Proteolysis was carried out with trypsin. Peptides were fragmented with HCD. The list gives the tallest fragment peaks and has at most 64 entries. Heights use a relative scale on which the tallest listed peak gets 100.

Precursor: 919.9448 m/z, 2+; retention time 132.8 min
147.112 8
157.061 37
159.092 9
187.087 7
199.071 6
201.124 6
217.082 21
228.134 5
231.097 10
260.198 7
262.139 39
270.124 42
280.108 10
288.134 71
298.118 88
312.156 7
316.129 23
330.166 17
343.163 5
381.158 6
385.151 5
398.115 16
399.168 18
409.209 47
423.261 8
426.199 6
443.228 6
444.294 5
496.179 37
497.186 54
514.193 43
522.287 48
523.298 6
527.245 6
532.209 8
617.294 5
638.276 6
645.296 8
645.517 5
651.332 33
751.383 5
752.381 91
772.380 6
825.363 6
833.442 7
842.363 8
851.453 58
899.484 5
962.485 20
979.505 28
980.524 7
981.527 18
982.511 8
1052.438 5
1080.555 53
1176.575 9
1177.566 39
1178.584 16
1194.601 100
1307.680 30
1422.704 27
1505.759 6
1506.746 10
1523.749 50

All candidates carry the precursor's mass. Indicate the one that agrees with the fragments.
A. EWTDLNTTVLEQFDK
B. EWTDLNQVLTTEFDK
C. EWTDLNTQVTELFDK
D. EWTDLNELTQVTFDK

Option C.

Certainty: 99%
Matched peaks: 1194.601: y10; 752.381: y6; 298.118: b2-H2O; 288.134: a2; 851.453: y7; 1080.555: y9; 1523.749: y13; 522.287: y4; 409.209: y3; 514.193: b4-H2O; 1177.566: y10-NH3; 262.139: y2; 651.332: y5; 1307.680: y11; 979.505: y8; 1422.704: y12; 316.129: b2; 217.082: internal-TD; 962.485: y8-NH3; 399.168: b3-H2O; 330.166: internal-TDL; 1506.746: y13-NH3; 231.097: internal-TE; 159.092: Imm-W; 1176.575: y10-H2O; 147.112: y1; 842.363: b7-H2O; 645.296: b5; 532.209: b4; 833.442: y7-H2O; 312.156: internal-TDL-H2O; 1505.759: y13-H2O; 199.071: internal-TD-H2O; 201.124: internal-VT; 617.294: a5; 343.163: internal-DLN; 228.134: internal-LN